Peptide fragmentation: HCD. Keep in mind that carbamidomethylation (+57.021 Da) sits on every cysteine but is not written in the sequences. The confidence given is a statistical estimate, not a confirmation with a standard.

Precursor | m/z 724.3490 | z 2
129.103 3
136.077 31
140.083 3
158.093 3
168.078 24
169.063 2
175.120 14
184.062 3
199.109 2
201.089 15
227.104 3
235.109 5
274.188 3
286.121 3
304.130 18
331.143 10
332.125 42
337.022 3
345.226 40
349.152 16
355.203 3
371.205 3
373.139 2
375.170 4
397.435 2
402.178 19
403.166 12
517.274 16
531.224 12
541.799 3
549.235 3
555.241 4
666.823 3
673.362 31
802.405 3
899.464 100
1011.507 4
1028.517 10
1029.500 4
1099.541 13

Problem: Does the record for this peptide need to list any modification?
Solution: The answer is no.

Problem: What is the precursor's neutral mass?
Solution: Computed: 1446.683 Da. Method: (m/z − 1.00728) × 2.

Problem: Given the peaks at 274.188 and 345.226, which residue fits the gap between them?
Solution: Taking the difference yields 71.038, in agreement with alanine (A), residue mass 71.037.

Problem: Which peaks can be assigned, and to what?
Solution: 136.077 (imm(Y)); 158.093 (a2); 168.078 (b2-18); 169.063 (b2-17); 175.120 (y1); 199.109 (int(EP-28)); 201.089 (int(AE)); 227.104 (int(EP)); 235.109 (int(YA)); 274.188 (y2); 331.143 (b3-18); 332.125 (b3-17); 345.226 (y3); 349.152 (b3); 402.178 (b4-18); 403.166 (b4-17); 517.274 (y5); 531.224 (b5-18); 549.235 (b5); 555.241 (int(PEGVGD)); 673.362 (y7); 802.405 (y8); 899.464 (y9); 1028.517 (y10); 1099.541 (y11)

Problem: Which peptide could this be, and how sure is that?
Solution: QGYAEPEGVGDAVR, probability 0.99

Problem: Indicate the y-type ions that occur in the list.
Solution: y1, y2, y3, y5, y7, y8, y9, y10 and y11.

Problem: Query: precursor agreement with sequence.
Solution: The calculated value is m/z 724.3442, and the resulting error is +6.6 ppm.

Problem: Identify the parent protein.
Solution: Metallo-beta-lactamase domain-containing protein 1 (MBLAC1, A4D2B0), residues 26 to 39.